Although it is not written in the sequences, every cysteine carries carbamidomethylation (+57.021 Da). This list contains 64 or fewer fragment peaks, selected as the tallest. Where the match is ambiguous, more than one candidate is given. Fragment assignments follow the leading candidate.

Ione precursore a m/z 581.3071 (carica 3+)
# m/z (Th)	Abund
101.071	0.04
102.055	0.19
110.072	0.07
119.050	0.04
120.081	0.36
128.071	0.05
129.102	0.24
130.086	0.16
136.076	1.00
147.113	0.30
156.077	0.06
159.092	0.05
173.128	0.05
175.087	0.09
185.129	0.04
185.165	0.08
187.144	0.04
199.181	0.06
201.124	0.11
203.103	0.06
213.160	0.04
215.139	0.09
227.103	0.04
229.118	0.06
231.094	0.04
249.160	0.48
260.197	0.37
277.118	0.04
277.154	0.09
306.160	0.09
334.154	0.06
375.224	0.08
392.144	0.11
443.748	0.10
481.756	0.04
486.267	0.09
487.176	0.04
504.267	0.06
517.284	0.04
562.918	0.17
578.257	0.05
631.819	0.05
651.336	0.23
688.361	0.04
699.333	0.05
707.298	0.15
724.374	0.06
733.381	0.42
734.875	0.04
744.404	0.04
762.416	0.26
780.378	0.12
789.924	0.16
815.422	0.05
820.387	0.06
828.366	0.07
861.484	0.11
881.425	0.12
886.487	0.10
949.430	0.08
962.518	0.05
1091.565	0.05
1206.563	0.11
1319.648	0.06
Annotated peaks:
* 147.113 = y1
* 260.197 = y2
* 375.224 = y3
* 504.267 = y4
* 651.336 = y5
* 780.378 = y6
* 881.425 = y7
* 733.381 = y12(2+)
* 789.924 = y13(2+)
* 277.154 = b2
* 762.416 = b6
* 861.484 = b7
* 1091.565 = b9
* 129.102 = y1-H2O
* 130.086 = y1-NH3
* 724.374 = y12-H2O(2+)
* 744.404 = b6-H2O
* 249.160 = a2
* 173.128 = internal VT-CO
* 187.144 = internal LT-CO
* 201.124 = internal VT
* 215.139 = internal LT
* 229.118 = internal VE
* 277.118 = internal EF
* 392.144 = internal FED
* 486.267 = internal TRVE
* 102.055 = immonium E
* 120.081 = immonium F
* 136.076 = immonium Y
Rank 1: YLTRVEVTEFEDIK - 0.99
Elemental formula: C79H124N18O26
Monoisotopic mass: 1740.8934 Da
Error: +3.5 ppm
Share of listed intensity explained: 71%
Protein: Protein SET (SET, Q01105)
Residues: 119-132
Taxon: Homo sapiens
Order not fixed by the main ion series: T3-E6

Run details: The biological source of the sample is Homo sapiens. Fragmentation | HCD.